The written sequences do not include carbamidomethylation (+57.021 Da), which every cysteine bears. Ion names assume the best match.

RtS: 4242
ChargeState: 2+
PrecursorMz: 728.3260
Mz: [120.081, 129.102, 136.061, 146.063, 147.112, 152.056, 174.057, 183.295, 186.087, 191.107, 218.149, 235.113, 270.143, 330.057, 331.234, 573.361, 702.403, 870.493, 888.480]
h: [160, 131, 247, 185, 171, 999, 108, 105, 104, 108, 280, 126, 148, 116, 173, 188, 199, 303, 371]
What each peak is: {"147.112": "y1", "218.149": "y2", "331.234": "y3", "573.361": "y5", "702.403": "y6", "174.057": "b1", "129.102": "y1-H2O", "870.493": "y8-H3PO4", "146.063": "a1"}
Peptide: (+42.01)-MEGQS(+79.97)VEELLAK
Conf.: 0.99
Alternative assignments: n/a
Monoisotopic mass: 1454.6364 Da
Mass error: +0.7 ppm
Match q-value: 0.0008
Protein: Ribosome biogenesis regulatory protein homolog (RRS1, Q15050)
Location: 1-12
Measured neutral mass: 1454.637 Da
Residues the ladder does not order: E2-V6, E8-L9

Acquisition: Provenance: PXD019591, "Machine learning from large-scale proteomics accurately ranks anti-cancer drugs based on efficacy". The sample was prepared from Homo sapiens. enzyme=trypsin. The measurements were made on Q Exactive Plus.